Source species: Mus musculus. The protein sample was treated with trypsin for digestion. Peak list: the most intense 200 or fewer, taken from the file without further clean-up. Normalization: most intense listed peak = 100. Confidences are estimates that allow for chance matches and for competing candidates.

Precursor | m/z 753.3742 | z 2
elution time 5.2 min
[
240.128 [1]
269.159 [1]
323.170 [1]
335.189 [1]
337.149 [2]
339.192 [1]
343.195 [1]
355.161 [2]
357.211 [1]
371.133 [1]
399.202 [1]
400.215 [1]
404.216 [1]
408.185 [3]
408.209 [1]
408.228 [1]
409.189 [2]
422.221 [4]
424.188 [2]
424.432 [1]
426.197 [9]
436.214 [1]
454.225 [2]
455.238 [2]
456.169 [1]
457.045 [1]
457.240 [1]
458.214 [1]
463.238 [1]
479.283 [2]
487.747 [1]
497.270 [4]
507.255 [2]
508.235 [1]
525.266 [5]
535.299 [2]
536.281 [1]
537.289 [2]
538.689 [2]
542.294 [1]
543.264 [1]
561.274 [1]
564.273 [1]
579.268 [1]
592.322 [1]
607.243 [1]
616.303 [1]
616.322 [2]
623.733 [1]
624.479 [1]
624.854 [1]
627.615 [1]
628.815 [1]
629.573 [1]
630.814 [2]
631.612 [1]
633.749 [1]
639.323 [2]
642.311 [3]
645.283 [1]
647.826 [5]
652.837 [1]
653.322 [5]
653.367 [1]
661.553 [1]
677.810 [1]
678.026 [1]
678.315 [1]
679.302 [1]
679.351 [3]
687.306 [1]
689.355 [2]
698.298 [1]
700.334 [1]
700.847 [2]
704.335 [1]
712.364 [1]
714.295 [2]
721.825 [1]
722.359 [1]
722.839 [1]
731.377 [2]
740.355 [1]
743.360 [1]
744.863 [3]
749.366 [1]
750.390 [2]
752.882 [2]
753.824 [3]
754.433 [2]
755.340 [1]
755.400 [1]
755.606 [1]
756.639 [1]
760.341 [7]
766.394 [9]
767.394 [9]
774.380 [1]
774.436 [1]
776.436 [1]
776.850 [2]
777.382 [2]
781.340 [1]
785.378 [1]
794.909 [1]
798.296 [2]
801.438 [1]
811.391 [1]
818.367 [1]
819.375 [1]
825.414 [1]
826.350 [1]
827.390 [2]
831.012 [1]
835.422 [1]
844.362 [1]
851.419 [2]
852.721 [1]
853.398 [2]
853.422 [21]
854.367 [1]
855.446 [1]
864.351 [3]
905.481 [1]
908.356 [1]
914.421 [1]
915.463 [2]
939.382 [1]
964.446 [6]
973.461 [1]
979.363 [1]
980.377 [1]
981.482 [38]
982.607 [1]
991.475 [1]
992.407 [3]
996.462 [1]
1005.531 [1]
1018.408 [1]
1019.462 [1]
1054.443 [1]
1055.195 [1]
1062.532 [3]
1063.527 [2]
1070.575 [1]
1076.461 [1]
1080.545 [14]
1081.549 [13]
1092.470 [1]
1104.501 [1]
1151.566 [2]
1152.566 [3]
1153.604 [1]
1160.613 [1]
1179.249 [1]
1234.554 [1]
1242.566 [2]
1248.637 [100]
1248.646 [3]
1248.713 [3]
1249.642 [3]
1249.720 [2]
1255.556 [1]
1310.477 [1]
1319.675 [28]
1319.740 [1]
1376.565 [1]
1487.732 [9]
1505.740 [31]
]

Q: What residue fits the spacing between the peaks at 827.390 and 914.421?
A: With a residue mass of 87.032, serine (S) matches the gap of 87.031.

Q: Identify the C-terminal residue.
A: K (lysine).

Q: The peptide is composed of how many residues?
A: The peptide is 16 residues long.

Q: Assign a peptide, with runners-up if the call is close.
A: ADAPAVQSSSGLSSTK
Assignment confidence: near certain
Competing matches: none found

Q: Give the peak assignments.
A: 335.189 (y3), 337.149 (b4-H2O), 355.161 (b4), 404.216 (y4-H2O), 408.185 (b5-H2O), 422.221 (y4), 426.197 (b5), 497.270 (a6), 507.255 (b6-H2O), 525.266 (b6), 535.299 (y5), 592.322 (y6), 616.322 (y13-NH3++), 653.322 (b7), 679.351 (y7), 712.364 (a8), 740.355 (b8), 744.863 (parent-NH3++), 749.366 (y8-NH3), 766.394 (y8), 767.394 (y8 M+1), 827.390 (b9), 835.422 (y9-H2O), 853.422 (y9), 914.421 (b10), 964.446 (y10-NH3), 981.482 (y10), 1062.532 (y11-H2O), 1063.527 (y11-H2O M+1), 1080.545 (y11), 1081.549 (y11 M+1), 1151.566 (y12), 1248.646 (y13), 1249.642 (y13 M+1), 1319.675 (y14), 1505.740 (parent)

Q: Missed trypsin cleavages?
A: There are none.

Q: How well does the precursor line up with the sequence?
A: The calculated m/z is 753.3757, so the error is -2.0 ppm.

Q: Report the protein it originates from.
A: Spermatogenesis-associated protein 21 (Spata21, Q8BHW6), residues 14 to 29.